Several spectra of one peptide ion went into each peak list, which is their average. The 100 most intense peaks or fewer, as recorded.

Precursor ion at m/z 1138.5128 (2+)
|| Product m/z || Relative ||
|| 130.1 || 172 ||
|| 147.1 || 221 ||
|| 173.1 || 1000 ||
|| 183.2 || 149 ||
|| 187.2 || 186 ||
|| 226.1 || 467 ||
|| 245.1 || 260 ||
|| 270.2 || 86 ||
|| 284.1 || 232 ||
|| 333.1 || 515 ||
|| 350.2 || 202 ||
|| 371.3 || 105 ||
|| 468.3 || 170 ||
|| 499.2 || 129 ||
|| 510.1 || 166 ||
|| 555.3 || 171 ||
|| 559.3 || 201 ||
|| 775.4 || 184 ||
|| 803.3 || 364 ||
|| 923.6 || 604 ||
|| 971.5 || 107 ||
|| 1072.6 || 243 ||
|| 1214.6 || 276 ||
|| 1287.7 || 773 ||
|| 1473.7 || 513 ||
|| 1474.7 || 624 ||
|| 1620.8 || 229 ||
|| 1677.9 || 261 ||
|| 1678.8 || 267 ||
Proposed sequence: SIDDPAGFWSEIADEFYWK
Assignment confidence: probable, 90%
Competing matches: none
Mods: none
Molecular formula: C108H142N22O33
Monoisotopic mass: 2275.0110 Da
Share of listed intensity explained: 62%
Order not shown by the fragments: S1-D4, P5-A6, S10-Y17
Fragment annotation:
  147.1 y1
  333.1 y2
  1287.7 y10
  1473.7 y11
  1620.8 y12
  1677.9 y13
  923.6 y15^2
  803.3 b8
  130.1 y1-NH3
  183.2 b2-H2O
  510.1 b5-H2O
  971.5 b9-H2O
  173.1 a2
  775.4 a8
  1678.8 y13 13C

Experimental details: Derived from Zea mays. Peptides were fragmented with HCD. Fragments were measured at unit resolution, so match them within 0.5 m/z.